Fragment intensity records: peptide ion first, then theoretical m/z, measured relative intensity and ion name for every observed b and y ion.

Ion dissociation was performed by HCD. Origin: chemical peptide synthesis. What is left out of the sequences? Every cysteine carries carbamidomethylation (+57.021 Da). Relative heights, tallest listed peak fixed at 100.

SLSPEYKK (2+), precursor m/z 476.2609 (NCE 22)
147.113 | 4 "y1"
201.123 | 46 "b2"
275.208 | 1 "y2"
288.155 | 21 "b3"
332.687 | 4 "y5++"
376.203 | 52 "y6++"
432.745 | 5 "y7++"
438.271 | 3 "y3"
664.366 | 55 "y5"
677.314 | 1 "b6"
751.398 | 100 "y6"
864.483 | 1 "y7"

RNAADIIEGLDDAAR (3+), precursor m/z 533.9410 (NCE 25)
175.119 | 3 "y1"
246.156 | 4 "y2"
264.630 | 1 "b5++"
271.151 | 1 "b2"
274.127 | 1 "y5++"
317.193 | 8 "y3"
321.172 | 11 "b6++"
330.669 | 4 "y6++"
342.188 | 1 "b3"
359.180 | 3 "y7++"
377.714 | 19 "b7++"
413.226 | 2 "b4"
423.701 | 8 "y8++"
432.220 | 14 "y4"
442.235 | 13 "b8++"
470.746 | 9 "b9++"
480.243 | 6 "y9++"
527.288 | 1 "b10++"
528.253 | 30 "b5"
536.785 | 1 "y10++"
547.247 | 42 "y5"
584.801 | 1 "b11++"
641.337 | 100 "b6"
660.331 | 13 "y6"
717.353 | 62 "y7"
754.421 | 36 "b7"
846.395 | 47 "y8"
883.463 | 7 "b8"
940.485 | 14 "b9"
959.479 | 3 "y9"

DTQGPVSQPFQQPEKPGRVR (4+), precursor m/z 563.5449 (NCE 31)
175.119 | 4 "y1"
217.082 | 8 "b2"
292.685 | 1 "y5++"
313.523 | 2 "y8+++"
345.140 | 2 "b3"
356.732 | 3 "y6++"
402.162 | 6 "b4"
469.780 | 16 "y8++"
480.269 | 23 "y12+++"
499.215 | 1 "b5"
533.809 | 6 "y9++"
584.363 | 2 "y5"
597.839 | 17 "y10++"
617.339 | 17 "y16+++"
636.346 | 10 "y17+++"
671.373 | 10 "y11++"
719.899 | 100 "y12++"
783.929 | 8 "y13++"
827.445 | 29 "y14++"
876.979 | 6 "y15++"
925.505 | 1 "y16++"

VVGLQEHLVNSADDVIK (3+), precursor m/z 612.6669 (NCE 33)
147.113 | 26 "y1"
199.144 | 37 "b2"
256.166 | 12 "b3"
260.197 | 20 "y2"
359.265 | 8 "y3"
474.292 | 11 "y4"
589.319 | 6 "y5"
605.825 | 15 "y11++"
660.356 | 5 "y6"
670.346 | 6 "y12++"
734.376 | 7 "y13++"
747.388 | 9 "y7"
763.410 | 2 "b7"
790.918 | 5 "y14++"
819.428 | 100 "y15++"
845.444 | 3 "b16++"
861.431 | 24 "y8"
868.963 | 23 "y16++"
876.494 | 2 "b8"
960.500 | 21 "y9"
1073.584 | 13 "y10"
1210.643 | 7 "y11"
1339.685 | 4 "y12"

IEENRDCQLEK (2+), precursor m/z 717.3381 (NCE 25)
147.113 | 54 "y1"
243.134 | 29 "b2"
276.155 | 25 "y2"
389.239 | 19 "y3"
523.222 | 61 "b8++"
531.753 | 50 "y8++"
596.275 | 71 "y9++"
644.285 | 24 "b10++"
660.796 | 28 "y10++"
677.329 | 30 "y5"
757.348 | 25 "b6"
1045.437 | 25 "b8"
1158.521 | 48 "b9"
1287.563 | 100 "b10"

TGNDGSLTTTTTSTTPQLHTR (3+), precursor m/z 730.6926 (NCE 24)
159.076 | 22 "b2"
175.119 | 5 "y1"
273.119 | 18 "b3"
276.167 | 7 "y2"
376.214 | 36 "y6++"
388.146 | 45 "b4"
413.226 | 10 "y3"
426.738 | 10 "y7++"
445.168 | 6 "b5"
477.262 | 5 "y8++"
520.778 | 8 "y9++"
526.310 | 7 "y4"
532.200 | 5 "b6"
571.302 | 7 "y10++"
621.826 | 15 "y11++"
645.284 | 5 "b7"
654.368 | 1 "y5"
672.349 | 23 "y12++"
722.873 | 40 "y13++"
746.332 | 5 "b8"
751.421 | 100 "y6"
773.397 | 89 "y14++"
829.939 | 57 "y15++"
847.379 | 3 "b9"
852.469 | 26 "y7"
873.455 | 39 "y16++"
901.966 | 91 "y17++"
948.427 | 3 "b10"
953.516 | 20 "y8"
957.956 | 1 "b19++"
959.479 | 54 "y18++"
1008.479 | 4 "b20++"
1016.501 | 23 "y19++"
1040.548 | 21 "y9"
1045.011 | 11 "y20++"
1141.596 | 10 "y10"
1150.522 | 1 "b12"
1242.644 | 5 "y11"
1343.691 | 3 "y12"
1439.650 | 2 "b15"
1444.739 | 2 "y13"

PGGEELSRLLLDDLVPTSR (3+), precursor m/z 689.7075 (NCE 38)
155.081 | 24 "b2"
175.119 | 17 "y1"
212.103 | 16 "b3"
230.629 | 10 "y4++"
262.151 | 4 "y2"
341.146 | 13 "b4"
363.199 | 6 "y3"
413.706 | 20 "b8++"
460.251 | 83 "y4"
470.188 | 4 "b5"
470.248 | 13 "b9++"
526.790 | 6 "b10++"
559.320 | 19 "y5"
640.846 | 6 "b12++"
672.404 | 41 "y6"
698.359 | 20 "b13++"
742.925 | 9 "y13++"
754.901 | 1 "b14++"
787.431 | 33 "y7"
799.467 | 17 "y14++"
826.405 | 5 "b8"
863.989 | 18 "y15++"
902.458 | 21 "y8"
928.510 | 7 "y16++"
939.489 | 7 "b9"
957.021 | 30 "y17++"
985.531 | 100 "y18++"
1015.542 | 16 "y9"
1052.573 | 5 "b10"
1128.626 | 8 "y10"
1280.684 | 3 "b12"
1395.711 | 9 "b13"
1508.796 | 1 "b14"

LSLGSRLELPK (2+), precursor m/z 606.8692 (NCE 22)
147.113 | 3 "y1"
201.123 | 6 "b2"
244.166 | 100 "y2"
357.250 | 32 "y3"
371.229 | 1 "b4"
428.748 | 3 "b8++"
450.269 | 3 "y8++"
485.290 | 3 "b9++"
486.292 | 2 "y4"
506.811 | 18 "y9++"
533.816 | 10 "b10++"
550.327 | 13 "y10++"
614.362 | 2 "b6"
727.446 | 2 "b7"
842.509 | 2 "y7"
856.489 | 26 "b8"
969.573 | 73 "b9"
1012.615 | 4 "y9"